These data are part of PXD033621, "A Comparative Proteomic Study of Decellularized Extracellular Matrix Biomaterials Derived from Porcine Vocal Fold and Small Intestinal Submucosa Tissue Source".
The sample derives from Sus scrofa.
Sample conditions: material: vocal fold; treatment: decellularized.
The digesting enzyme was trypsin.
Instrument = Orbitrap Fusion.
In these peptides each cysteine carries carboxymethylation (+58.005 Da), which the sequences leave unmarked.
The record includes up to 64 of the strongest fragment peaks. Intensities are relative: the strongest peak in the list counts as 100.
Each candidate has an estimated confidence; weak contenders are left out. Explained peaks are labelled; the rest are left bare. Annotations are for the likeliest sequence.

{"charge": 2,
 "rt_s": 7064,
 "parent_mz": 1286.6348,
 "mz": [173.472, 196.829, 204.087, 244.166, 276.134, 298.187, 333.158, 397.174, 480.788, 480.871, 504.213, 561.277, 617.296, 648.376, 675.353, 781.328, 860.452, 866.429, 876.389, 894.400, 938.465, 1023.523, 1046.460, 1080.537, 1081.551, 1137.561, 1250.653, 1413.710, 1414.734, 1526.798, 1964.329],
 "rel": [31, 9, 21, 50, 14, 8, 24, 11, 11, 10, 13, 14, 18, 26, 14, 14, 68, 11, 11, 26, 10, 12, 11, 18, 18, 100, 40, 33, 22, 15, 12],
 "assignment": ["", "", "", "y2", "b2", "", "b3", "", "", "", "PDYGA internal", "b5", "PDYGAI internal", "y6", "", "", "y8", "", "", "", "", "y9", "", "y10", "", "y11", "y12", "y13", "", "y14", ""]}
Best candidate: FQGLDLNEELYLGGYPDYGAIPK
Assignment confidence: high
Modifications: none
Elemental formula: C120H174N26O37
Precursor error: +0.7 ppm
Intensity explained: 64%
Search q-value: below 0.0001
Measured neutral mass: 2571.255 Da